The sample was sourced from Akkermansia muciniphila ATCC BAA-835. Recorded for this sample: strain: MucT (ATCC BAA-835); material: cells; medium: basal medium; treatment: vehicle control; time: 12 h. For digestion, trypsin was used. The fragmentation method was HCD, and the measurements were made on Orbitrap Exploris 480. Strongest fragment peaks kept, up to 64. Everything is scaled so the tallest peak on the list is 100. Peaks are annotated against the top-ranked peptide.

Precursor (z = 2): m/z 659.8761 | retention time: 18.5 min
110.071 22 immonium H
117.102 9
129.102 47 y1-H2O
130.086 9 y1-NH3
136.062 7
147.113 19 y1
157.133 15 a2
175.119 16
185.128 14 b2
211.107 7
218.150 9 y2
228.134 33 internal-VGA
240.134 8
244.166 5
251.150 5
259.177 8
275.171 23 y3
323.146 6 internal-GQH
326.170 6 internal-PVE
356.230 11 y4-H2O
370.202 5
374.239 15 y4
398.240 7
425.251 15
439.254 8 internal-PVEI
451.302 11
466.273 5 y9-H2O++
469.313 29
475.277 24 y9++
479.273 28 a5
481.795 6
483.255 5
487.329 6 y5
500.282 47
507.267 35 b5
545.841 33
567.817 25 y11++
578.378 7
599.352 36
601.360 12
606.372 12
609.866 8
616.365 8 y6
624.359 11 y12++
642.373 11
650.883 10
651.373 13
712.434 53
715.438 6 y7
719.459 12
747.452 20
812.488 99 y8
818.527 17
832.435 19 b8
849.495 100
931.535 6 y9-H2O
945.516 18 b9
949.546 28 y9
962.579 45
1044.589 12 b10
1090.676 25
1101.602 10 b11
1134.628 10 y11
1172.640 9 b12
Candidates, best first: {"ALGQHPVEIVGAK": 0.99}
Molecular formula: C59H99N17O17; Precursor mass error: -2.2 ppm; Bond coverage: 11 of 12; Source protein: Ketol-acid reductoisomerase (NADP(+)) (ilvC, B2URB8); Precursor neutral mass: 1317.738 Da; Specificity: one end was not made by the enzyme; Order taken from the database: G3-Q4